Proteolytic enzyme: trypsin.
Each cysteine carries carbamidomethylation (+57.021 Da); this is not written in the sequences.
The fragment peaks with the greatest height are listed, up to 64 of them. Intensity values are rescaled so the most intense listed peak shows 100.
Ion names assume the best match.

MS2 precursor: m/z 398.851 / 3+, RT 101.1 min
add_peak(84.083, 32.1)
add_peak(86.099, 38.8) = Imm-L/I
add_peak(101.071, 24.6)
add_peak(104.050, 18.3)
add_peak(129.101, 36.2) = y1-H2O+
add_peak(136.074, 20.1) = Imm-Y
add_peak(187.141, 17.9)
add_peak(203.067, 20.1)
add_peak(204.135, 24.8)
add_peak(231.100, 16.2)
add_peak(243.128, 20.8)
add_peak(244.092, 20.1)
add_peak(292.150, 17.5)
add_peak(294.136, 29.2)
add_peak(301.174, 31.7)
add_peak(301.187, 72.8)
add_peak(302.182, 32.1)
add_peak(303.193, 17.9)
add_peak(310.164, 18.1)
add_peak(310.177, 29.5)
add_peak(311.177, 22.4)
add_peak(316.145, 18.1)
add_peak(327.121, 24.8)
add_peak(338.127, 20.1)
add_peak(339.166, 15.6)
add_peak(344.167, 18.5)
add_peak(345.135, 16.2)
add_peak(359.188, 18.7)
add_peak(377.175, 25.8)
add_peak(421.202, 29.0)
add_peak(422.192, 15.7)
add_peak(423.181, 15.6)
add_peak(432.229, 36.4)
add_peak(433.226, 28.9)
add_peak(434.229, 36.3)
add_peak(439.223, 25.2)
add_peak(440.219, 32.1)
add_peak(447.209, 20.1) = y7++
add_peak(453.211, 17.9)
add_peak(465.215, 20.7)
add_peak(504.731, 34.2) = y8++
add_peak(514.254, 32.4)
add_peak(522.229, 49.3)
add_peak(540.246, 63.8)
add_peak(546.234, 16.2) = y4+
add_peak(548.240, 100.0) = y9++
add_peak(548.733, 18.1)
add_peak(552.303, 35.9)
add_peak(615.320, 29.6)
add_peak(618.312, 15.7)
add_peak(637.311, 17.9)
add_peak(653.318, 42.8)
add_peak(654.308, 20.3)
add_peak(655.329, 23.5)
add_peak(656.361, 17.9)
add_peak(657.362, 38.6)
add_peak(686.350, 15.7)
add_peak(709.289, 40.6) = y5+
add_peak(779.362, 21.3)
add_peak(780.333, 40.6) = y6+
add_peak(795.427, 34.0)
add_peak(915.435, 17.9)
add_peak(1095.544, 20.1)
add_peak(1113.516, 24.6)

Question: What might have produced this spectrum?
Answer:
1. VSDLAYM[Oxidation]HDK | 99%

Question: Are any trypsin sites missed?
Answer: There are none.

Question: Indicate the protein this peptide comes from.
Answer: Lipoprotein (BB468_04885, A0AB36S410, Helicobacter pylori), residues 190 to 199; the same sequence is also encoded elsewhere (other genes: 21).